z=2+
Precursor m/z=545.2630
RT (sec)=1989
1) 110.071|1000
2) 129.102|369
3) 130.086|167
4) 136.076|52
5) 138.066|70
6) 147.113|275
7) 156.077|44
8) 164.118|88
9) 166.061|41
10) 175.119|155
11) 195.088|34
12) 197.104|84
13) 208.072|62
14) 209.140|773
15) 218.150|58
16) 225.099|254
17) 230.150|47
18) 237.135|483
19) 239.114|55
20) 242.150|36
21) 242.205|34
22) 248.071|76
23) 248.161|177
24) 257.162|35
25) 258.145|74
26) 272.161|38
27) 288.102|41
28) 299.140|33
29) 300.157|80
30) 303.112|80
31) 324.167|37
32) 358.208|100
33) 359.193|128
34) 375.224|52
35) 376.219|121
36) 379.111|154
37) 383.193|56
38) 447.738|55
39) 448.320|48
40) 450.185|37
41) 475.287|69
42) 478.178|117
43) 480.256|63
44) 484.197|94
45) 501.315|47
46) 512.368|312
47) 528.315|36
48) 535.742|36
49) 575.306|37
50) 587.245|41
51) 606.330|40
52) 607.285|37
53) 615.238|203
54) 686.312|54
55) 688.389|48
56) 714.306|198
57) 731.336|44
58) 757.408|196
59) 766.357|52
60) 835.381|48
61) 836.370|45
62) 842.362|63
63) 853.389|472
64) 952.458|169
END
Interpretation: HVSC[+57.0215]MVQTK, probability 0.99
Formula: C44H76N14O14S2 | Theoretical neutral mass: 1088.5107 Da | Precursor error: +0.7 ppm | Intensity explained: 69% | Backbone bonds with an ion: 8 of 8 | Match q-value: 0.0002
Fragment matches:
| m/z | ion |
|---|---|
| 147.113 | y1 |
| 248.161 | y2 |
| 376.219 | y3 |
| 475.287 | y4 |
| 606.330 | y5 |
| 766.357 | y6 |
| 853.389 | y7 |
| 952.458 | y8 |
| 237.135 | b2 |
| 324.167 | b3 |
| 484.197 | b4 |
| 615.238 | b5 |
| 714.306 | b6 |
| 842.362 | b7 |
| 129.102 | y1-18 |
| 130.086 | y1-17 |
| 230.150 | y2-18 |
| 358.208 | y3-18 |
| 359.193 | y3-17 |
| 835.381 | y7-18 |
| 836.370 | y7-17 |
| 209.140 | a2 |
| 587.245 | a5 |
| 686.312 | a6 |
| 248.071 | int SC[+57.0215] |
| 379.111 | int SC[+57.0215]M |
| 478.178 | int VSC[+57.0215]M |
| 110.071 | imm(H) |

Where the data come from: Proteins were subjected to digestion with trypsin. Fragmentation: HCD; instrument: Orbitrap Exploris 480.